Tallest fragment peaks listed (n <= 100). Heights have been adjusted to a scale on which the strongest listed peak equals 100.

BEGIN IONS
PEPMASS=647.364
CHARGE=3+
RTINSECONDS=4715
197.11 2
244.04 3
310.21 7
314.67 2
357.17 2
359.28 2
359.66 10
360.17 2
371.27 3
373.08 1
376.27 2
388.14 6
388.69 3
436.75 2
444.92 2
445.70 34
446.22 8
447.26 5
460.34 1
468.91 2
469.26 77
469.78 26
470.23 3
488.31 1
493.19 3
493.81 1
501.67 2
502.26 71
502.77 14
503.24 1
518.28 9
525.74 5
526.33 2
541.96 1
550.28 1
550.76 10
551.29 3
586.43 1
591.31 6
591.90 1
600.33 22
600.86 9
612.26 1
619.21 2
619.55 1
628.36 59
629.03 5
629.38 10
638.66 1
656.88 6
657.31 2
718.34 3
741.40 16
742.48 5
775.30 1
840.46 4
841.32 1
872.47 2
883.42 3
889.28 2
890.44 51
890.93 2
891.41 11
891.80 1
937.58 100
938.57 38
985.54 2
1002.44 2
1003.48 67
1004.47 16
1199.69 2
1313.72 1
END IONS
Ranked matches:
1. [TMTpro]-AAAEAGDLPVLPADGLR, 99%
Modified residues: a TMTpro tag on the N-terminus | Formula: C79[13C]7H143N21[15N]2O27 | Intensity explained: 80% | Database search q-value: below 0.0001 | Protein: 2-hydroxyhepta-2,4-diene-1,7-dioate isomerase (KY5_3012c, A0A291Q8A1) | Residues: 49-65 | Species: Streptomyces formicae
Ion assignments: 359.66 b5++, 371.27 y7++, 376.27 b1, 445.70 b7++, 469.26 y9++, 493.19 b8-H2O++, 502.26 b8++, 518.28 b3, 525.74 y10++, 550.76 b9++, 591.31 b10-H2O++, 600.33 b10++, 628.36 y6, 656.88 b11++, 718.34 b5, 741.40 y7, 742.48 y7 M+1, 840.46 y8, 841.32 y8 M+1, 872.47 b7-H2O, 883.42 b16++, 890.44 b7, 937.58 y9, 938.57 y9 M+1, 985.54 b8-H2O, 1003.48 b8, 1004.47 b8 M+1, 1199.69 b10

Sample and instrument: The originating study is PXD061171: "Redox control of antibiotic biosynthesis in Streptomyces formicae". Source species: Streptomyces formicae. Experimental condition: material: whole-cell biomass; medium: SFM agar; time: 5 days growth. Protease used: trypsin. Instrument: Orbitrap Eclipse (fragmentation by CID). Fragment tolerance: 0.5 m/z.